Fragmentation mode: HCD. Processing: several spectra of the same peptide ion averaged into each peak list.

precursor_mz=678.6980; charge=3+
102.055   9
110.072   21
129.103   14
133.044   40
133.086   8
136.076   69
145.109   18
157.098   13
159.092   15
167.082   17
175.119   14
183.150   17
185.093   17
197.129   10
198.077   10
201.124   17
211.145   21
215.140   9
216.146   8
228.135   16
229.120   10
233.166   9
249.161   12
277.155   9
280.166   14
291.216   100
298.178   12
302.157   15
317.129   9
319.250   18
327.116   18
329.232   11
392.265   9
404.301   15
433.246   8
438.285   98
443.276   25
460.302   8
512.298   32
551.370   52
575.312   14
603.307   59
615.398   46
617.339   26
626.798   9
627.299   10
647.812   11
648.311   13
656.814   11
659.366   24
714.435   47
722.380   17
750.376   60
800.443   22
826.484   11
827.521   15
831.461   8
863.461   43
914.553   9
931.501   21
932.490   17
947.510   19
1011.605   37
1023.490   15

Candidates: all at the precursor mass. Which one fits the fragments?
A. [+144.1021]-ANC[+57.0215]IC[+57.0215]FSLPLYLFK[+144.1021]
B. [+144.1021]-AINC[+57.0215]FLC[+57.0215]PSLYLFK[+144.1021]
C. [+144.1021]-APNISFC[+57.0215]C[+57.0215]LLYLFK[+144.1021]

Answer: B

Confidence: near certain
Fragment assignments: imm. C(cam) at 133.044, imm. Y at 136.076, intact tag at 145.109, int(PS-CO) at 157.098, int(PS-H2O) at 167.082, int(PS) at 185.093, int(SL) at 201.124, b1 at 216.146, int(IN) at 228.135, int(LY-CO) at 249.161, int(LY) at 277.155, int(PSL-H2O) at 280.166, y1 at 291.216, int(PSL) at 298.178, b2 at 329.232, y2 at 438.285, b3 at 443.276, y3 at 551.370, a4 at 575.312, b4 at 603.307, y4 at 714.435, a5 at 722.380, b5 at 750.376, y5 at 827.521, b6 at 863.461, y6 at 914.553, y7 at 1011.605, b7 at 1023.490